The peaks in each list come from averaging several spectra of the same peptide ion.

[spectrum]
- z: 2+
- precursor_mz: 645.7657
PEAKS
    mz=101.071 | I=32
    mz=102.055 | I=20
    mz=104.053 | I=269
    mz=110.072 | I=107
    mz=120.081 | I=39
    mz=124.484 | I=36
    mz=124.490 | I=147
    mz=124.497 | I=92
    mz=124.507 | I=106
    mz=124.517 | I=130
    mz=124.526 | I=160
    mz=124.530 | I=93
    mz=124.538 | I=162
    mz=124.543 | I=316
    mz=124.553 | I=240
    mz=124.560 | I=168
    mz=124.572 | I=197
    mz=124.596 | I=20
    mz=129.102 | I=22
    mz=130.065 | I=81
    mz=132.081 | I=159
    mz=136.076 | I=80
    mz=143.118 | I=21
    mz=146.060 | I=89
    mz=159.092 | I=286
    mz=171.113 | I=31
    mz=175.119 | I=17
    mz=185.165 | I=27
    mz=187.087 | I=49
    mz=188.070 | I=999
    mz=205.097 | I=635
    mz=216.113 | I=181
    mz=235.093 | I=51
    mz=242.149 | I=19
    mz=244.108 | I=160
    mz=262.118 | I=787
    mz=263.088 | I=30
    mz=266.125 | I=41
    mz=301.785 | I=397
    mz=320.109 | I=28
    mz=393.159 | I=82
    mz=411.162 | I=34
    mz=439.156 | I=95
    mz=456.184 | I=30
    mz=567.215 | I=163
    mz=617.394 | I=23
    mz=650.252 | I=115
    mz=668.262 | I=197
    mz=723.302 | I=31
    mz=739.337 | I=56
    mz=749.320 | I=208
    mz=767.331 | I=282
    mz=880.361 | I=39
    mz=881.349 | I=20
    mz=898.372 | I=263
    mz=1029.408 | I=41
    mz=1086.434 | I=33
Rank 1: DGEHQTVMMGW - 99%
Elemental formula: C54H79N15O18S2 | Calculated mass: 1289.5169 Da | Matched intensity: 50% | Cleavages seen: 7 of 10 | Protein's organism: Escherichia coli
Ions assigned: 101.071 [imm. Q]; 102.055 [imm. E]; 104.053 [imm. M]; 110.072 [imm. H]; 159.092 [imm. W]; 187.087 [y1-H2O+]; 205.097 [y1+]; 235.093 [int(MM-CO)]; 244.108 [y2-H2O+]; 262.118 [y2+]; 263.088 [int(MM)]; 266.125 [int(HQ)]; 320.109 [int(MMG)]; 393.159 [y3+]; 411.162 [a4+]; 439.156 [b4+]; 567.215 [b5+]; 650.252 [b6-H2O+]; 668.262 [b6+]; 739.337 [a7+]; 749.320 [b7-H2O+]; 767.331 [b7+]; 880.361 [b8-H2O+]; 881.349 [b8-NH3+]; 898.372 [b8+]; 1029.408 [b9+]; 1086.434 [b10+]

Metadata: The sample was taken from Escherichia coli. MS/MS fragmentation: HCD.